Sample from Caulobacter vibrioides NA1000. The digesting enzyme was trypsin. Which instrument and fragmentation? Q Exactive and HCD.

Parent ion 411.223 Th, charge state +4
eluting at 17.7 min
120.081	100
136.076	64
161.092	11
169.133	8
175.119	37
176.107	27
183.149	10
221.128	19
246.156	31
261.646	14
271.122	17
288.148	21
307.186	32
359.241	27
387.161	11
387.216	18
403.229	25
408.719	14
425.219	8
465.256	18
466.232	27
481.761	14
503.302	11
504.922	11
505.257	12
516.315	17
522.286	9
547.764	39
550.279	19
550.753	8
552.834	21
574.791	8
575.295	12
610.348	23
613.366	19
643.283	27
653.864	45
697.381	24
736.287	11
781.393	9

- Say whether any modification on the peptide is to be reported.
  Nope.

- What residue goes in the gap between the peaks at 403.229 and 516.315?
  The gap amounts to 113.086; the matching residue is leucine or isoleucine (L/I) at residue mass 113.084.

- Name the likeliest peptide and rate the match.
  1) FTSSDVVRHPLVER, 0.99

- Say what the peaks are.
  immonium F = 120.08, y1 = 175.12, a2 = 221.13, y5 2+ = 307.19, y3 = 403.23, y12 3+ = 465.26, y8 2+ = 503.30, y4 = 516.32, y9 2+ = 552.83, y10 2+ = 610.35, y5 = 613.37, y11 2+ = 653.86, y12 2+ = 697.38

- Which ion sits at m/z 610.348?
  That's y10 2+ at m/z 610.348, in other words the last 10 residues (DVVRHPLVER), charge 2+.

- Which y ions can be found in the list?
  y1, y3, y4, y5, y8, y9, y10, y11 and y12.